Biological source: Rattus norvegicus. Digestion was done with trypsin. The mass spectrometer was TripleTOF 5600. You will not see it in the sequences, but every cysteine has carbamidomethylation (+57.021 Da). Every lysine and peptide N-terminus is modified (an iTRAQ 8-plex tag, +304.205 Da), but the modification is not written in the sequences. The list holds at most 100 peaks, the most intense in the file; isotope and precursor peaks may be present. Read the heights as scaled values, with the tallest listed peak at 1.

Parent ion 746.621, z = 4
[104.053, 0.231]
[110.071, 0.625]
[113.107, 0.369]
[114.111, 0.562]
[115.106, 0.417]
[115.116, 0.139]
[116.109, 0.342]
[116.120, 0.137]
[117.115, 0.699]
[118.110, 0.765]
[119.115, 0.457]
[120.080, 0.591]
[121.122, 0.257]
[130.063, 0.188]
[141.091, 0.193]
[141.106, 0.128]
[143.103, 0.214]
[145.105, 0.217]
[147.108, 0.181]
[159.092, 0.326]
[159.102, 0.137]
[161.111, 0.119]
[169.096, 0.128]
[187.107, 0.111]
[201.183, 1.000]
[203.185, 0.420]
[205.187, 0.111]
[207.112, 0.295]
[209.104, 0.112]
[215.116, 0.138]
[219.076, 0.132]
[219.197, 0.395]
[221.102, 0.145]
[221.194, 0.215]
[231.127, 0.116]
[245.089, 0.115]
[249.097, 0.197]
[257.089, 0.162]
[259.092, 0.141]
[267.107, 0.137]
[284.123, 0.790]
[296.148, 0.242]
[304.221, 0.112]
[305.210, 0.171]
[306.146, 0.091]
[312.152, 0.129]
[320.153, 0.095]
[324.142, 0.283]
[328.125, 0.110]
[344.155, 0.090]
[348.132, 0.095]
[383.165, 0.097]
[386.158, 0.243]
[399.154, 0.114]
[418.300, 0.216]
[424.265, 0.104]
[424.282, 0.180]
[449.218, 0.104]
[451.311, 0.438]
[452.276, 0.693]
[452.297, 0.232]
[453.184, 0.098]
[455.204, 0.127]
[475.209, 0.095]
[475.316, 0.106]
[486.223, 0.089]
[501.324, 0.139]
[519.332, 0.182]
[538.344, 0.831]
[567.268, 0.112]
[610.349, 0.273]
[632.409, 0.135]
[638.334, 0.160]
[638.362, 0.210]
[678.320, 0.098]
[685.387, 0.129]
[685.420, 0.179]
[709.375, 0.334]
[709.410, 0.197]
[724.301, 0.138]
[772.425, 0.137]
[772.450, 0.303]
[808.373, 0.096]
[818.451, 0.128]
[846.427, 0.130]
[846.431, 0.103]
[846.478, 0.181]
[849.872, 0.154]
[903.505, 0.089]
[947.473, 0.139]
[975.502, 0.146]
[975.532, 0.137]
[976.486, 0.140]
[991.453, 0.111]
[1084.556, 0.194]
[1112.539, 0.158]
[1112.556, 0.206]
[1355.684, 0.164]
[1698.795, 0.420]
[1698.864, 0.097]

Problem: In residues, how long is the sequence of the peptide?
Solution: It has 20 residues.

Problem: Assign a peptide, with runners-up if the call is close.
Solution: FWAHEHWGLDDPADVMSFSK
Probability: 0.99

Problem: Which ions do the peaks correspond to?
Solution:
m/z 451.311: y1
m/z 538.344: y2
m/z 685.420: y3
m/z 772.450: y4
m/z 903.505: y5
m/z 452.276: b1
m/z 638.362: b2
m/z 709.410: b3
m/z 975.502: b5
m/z 1112.556: b6
m/z 1355.684: b8
m/z 678.320: b8(2+)
m/z 1698.795: b11
m/z 991.453: b14(2+)
m/z 424.282: a1
m/z 1084.556: a6
m/z 284.123: internal DPA
m/z 399.154: internal DDPA
m/z 104.053: imm(M)
m/z 110.071: imm(H)
m/z 159.092: imm(W)
m/z 305.210: intact tag
m/z 113.107: reporter ion
m/z 114.111: reporter ion
m/z 115.106: reporter ion
m/z 115.116: reporter ion
m/z 116.109: reporter ion
m/z 116.120: reporter ion
m/z 117.115: reporter ion
m/z 118.110: reporter ion
m/z 119.115: reporter ion
m/z 121.122: reporter ion

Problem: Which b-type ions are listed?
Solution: b1, b2, b3, b5, b6, b8, b11 and b14.

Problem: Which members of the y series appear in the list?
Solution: y1, y2, y3, y4 and y5.

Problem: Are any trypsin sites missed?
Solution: No.

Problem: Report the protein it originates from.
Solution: 4-aminobutyrate aminotransferase, mitochondrial (Abat, P50554), residues 338 to 357.